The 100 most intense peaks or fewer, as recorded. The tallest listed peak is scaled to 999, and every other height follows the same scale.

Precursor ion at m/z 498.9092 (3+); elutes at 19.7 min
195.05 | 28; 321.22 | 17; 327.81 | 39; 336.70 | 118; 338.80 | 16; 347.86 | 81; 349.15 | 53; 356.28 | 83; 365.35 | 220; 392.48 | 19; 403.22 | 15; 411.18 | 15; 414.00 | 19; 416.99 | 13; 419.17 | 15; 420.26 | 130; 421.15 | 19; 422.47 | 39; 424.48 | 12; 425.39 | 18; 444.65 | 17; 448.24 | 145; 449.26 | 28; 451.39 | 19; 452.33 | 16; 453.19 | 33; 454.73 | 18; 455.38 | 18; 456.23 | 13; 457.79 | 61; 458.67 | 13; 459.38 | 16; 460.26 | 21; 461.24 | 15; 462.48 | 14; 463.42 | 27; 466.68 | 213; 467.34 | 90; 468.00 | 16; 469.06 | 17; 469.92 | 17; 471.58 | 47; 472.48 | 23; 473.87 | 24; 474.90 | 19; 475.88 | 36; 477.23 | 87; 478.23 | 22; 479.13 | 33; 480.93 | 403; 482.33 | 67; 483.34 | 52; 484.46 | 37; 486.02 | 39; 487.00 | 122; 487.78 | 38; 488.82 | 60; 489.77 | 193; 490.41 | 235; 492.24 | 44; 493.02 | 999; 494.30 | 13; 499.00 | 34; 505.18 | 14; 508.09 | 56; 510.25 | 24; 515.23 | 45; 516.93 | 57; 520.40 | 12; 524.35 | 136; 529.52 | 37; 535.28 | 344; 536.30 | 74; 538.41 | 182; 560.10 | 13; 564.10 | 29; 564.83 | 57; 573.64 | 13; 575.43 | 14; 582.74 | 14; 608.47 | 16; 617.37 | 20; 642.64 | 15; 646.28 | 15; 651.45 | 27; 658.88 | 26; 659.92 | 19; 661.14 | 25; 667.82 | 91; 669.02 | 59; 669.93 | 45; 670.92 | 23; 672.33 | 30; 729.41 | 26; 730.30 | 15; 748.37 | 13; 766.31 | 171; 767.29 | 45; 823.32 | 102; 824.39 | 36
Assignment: (tmtpro)-DSGSDGHSVSSR (prob. 99%)
Theoretical neutral mass: 1493.7031 Da | Share of listed intensity explained: 55% | Bonds covered: 8 of 11 | Protein match: FK506-binding protein 15 (FKBP15, Q5T1M5) | Protein positions: 294-305 | Precursor neutral mass: 1493.706 Da | Residues the ladder does not order: S2-G3, S10-R12
Explained peaks: 336.70 (y6^2); 349.15 (y3); 356.28 (y7-H2O^2); 365.35 (y7^2); 420.26 (b1); 421.15 (b1 13C); 448.24 (y4); 449.26 (y4 13C); 466.68 (y9^2); 480.93 (b7^2); 493.02 (prec-H2O^3); 524.35 (b8^2); 535.28 (y5); 538.41 (y11^2); 651.45 (b4); 672.33 (y6); 729.41 (y7); 730.30 (y7 13C); 766.31 (b5); 767.29 (b5 13C); 823.32 (b6); 824.39 (b6 13C)

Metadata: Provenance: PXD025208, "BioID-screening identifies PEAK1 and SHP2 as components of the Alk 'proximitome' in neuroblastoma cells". The sample was obtained from Homo sapiens. Sample conditions: strain: neuroblastoma cell line expressing inducible ALK-BirA*; material: cells; extract: streptavidin pull-down of biotinylated proteins. The proteins had been digested by trypsin. Instrument: Orbitrap Fusion Lumos, CID. Fragment tolerance: 0.5 m/z.